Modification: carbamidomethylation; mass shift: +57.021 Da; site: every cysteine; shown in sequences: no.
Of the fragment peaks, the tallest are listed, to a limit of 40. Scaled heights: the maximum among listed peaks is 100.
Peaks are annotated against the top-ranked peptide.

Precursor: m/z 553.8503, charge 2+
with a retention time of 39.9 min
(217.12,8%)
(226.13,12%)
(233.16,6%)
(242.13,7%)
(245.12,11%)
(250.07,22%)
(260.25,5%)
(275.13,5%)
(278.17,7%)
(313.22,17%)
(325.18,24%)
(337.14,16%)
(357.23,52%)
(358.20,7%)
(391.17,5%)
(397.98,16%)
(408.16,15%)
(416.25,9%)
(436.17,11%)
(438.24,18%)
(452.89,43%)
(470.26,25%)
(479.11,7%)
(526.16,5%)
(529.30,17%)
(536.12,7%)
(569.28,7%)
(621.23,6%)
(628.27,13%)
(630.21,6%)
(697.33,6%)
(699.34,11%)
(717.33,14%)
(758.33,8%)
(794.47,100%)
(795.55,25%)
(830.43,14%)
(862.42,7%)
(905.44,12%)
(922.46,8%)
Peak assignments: 260.25 y2, 357.23 y3, 470.26 y4, 569.28 y5, 697.33 y6, 794.47 y7, 397.98 y7 2+, 922.46 y8, 313.22 b3, 242.13 y2-H2O, 905.44 y8-NH3, 830.43 b8-NH3, 358.20 y3 iso1, 795.55 y7 iso1
Putative peptide: AIQPQVLPLK, probability 99%
Modifications: none
Molecular formula: C52H91N13O13
Calculated mass: 1105.6859 Da
Explained intensity: 49%
Cleavages seen: 7 of 9
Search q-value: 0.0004
Organism: Bacillus subtilis
Measured neutral mass: 1105.686 Da

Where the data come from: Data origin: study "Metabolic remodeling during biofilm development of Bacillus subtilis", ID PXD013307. The biological source of the sample is Bacillus subtilis subsp. subtilis NCIB 3610 = ATCC 6051 = DSM 10. Conditions of this sample: strain: NCIB 3610; material: pellicle biofilm cells; time: 28 h. Proteolysis was carried out with trypsin. Fragmentation mode: HCD. Low-resolution MS/MS; allow 0.5 m/z on fragment masses.